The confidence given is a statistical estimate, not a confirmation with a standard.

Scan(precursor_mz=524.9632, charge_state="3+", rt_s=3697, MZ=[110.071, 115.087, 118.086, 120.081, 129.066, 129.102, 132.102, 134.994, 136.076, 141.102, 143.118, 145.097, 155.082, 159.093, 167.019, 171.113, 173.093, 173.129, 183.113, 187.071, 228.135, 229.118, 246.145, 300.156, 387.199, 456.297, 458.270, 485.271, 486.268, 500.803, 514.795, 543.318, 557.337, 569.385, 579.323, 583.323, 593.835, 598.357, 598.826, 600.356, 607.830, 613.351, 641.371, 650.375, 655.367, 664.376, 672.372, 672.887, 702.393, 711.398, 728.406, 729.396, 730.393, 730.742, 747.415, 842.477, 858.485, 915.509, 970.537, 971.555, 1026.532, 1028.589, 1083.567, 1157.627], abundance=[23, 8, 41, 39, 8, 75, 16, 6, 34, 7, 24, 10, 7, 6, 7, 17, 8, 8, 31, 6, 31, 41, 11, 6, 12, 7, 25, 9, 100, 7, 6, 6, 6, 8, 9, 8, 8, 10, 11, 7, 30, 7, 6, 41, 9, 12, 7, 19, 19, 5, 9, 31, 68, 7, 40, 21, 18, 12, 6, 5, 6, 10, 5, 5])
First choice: TREVPFKGLEGLQV
Conf.: 99%
Lower-ranked matches: n/a
Elemental formula: C71H117N19O21; Theoretical neutral mass: 1571.8671 Da; Backbone bonds with an ion: 11 of 13; Protein match: Mitogen-activated protein kinase kinase kinase 20 (MAP3K20, Q9NYL2); Position in protein: 201-214; Species: Homo sapiens; Observed mass: 1571.868 Da; Order taken from the database: T1-E3
Fragment ions:
  118.086 y1
  120.081 imm(F)
  143.118 internal GL-CO
  171.113 internal GL
  187.071 internal EG
  228.135 y2-H2O
  229.118 y2-NH3
  246.145 y2
  300.156 internal GLE
  387.199 b3
  458.270 a4
  486.268 b4
  514.795 b9^2
  579.323 b10^2
  583.323 b5
  593.835 y11^2
  598.826 b11-H2O^2
  607.830 b11^2
  655.367 b12-H2O^2
  664.376 b12^2
  672.372 internal PFKGLE
  702.393 a6
  728.406 b13^2
  730.393 b6
  858.485 b7
  915.509 b8
  1028.589 b9
  1157.627 b10

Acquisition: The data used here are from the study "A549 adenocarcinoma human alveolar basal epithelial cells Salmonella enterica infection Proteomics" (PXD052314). The study covers Escherichia coli and Homo sapiens. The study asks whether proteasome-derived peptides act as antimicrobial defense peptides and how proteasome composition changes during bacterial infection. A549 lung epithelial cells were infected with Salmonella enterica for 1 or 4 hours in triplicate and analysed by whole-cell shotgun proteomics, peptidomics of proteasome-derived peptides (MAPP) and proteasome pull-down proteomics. Recorded for this sample: strain: A549; material: cells. The workflow contained no protease digestion step. These are HCD spectra acquired on Orbitrap Exploris 480.